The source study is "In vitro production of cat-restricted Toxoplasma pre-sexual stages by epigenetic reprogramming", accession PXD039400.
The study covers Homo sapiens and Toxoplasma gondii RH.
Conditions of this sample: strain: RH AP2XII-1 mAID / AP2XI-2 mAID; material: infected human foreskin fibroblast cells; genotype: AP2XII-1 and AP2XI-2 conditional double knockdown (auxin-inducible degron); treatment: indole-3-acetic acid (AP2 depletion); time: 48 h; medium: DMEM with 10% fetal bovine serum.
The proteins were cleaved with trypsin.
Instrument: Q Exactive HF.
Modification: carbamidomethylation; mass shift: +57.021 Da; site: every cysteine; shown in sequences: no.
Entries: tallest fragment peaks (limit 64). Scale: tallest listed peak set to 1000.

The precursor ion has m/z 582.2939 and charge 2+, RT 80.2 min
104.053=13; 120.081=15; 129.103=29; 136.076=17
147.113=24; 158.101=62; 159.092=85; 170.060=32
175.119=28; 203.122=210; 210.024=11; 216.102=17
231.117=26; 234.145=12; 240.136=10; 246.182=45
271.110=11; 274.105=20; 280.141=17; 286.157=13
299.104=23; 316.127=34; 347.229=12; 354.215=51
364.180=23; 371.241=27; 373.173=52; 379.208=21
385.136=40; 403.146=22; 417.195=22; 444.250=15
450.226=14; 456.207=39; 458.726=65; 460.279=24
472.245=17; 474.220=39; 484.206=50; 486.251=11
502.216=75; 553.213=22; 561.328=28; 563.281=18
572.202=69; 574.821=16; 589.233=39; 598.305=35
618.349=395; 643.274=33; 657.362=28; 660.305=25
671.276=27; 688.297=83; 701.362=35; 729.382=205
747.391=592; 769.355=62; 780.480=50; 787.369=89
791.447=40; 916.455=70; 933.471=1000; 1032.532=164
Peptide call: MVWEGTDVVK (confidence 99%)
Modifications: none; Explained intensity: 67%; Cleavages seen: 8 of 9; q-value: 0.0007; Protein match: Nucleoside diphosphate kinase (BN1205_050530, B9Q287); Position in protein: 78-87; Organism: Toxoplasma gondii; Stretches of unproven order: D7-V8
Fragment ions: 933.471 [y8] | 747.391 [y7] | 618.349 [y6] | 203.122 [a2] | 729.382 [y7-H2O] | 1032.532 [y9] | 159.092 [imm. W] | 458.726 [y8-NH3(2+)] | 373.173 [internal GTDV] | 246.182 [y2] | 129.103 [y1-H2O] | 561.328 [y5] | 231.117 [b2] | 147.113 [y1] | 460.279 [y4] | 417.195 [b3] | 403.146 [internal EGTD] | 274.105 [internal GTD] | 286.157 [internal VW] | 104.053 [imm. M]